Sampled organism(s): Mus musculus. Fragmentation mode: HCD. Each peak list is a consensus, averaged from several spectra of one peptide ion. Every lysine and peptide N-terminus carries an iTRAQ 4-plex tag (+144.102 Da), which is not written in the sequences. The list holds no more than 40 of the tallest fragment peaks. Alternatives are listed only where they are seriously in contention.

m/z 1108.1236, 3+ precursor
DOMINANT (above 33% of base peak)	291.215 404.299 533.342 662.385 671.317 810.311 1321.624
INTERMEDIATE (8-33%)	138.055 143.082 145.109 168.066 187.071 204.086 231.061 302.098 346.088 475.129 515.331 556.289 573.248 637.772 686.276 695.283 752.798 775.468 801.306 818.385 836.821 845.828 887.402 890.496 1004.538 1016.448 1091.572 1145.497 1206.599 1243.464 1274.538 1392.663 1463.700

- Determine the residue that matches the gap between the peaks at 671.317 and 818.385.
  The residue mass of phenylalanine (F) is 147.068, which matches the gap of 147.068.

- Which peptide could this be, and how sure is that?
  YTFDFS[Phospho]EEEDDDAAAADDSNDLEELK, probability 99%

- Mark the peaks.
  291.215 [y1], 404.299 [y2], 533.342 [y3], 662.385 [y4], 775.468 [y5], 890.496 [y6], 1004.538 [y7], 1091.572 [y8], 1206.599 [y9], 1321.624 [y10], 1392.663 [y11], 1463.700 [y12], 556.289 [b3], 671.317 [b4], 818.385 [b5], 1243.464 [b8], 515.331 [y3-H2O], 887.402 [b6-H3PO4], 1016.448 [b7-H3PO4], 1145.497 [b8-H3PO4], 1274.538 [b9-H3PO4], 143.082 [internal AA], 187.071 [internal DA], 231.061 [internal DD], 302.098 [internal DDA], 346.088 [internal DDD], 475.129 [internal EDDD], 145.109 [intact tag]

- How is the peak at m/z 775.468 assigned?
  The ion observed at m/z 775.468 is y5. It represents the last 5 residues (LEELK), charge 1+.

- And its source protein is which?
  DNA topoisomerase 2-beta (Top2b, Q64511), residues 1358 to 1383.

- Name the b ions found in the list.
  b3, b4, b5 and b8.